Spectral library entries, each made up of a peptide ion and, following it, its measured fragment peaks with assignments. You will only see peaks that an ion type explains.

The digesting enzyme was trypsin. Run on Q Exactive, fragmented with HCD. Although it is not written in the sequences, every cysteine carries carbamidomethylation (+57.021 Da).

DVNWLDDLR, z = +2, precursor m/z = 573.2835
[86.097,100] <L/I immonium>
[87.056,12] <N immonium>
[88.040,11] <a1>
[158.092,4] <y1-17>
[159.091,13] <W immonium>
[175.119,20] <y1>
[187.108,80] <a2>
[201.123,5] <internal LD-28>
[214.119,2] <internal VN>
[215.102,20] <b2>
[229.118,2] <internal LD>
[273.134,14] <internal NW-28>
[288.203,55] <y2>
[301.130,5] <internal NW>
[329.145,11] <b3>
[403.229,9] <y3>
[518.257,10] <y4>
[631.340,21] <y5>
[817.420,10] <y6>
[914.433,4] <y7-17>
[931.463,10] <y7>
P(correct): 99%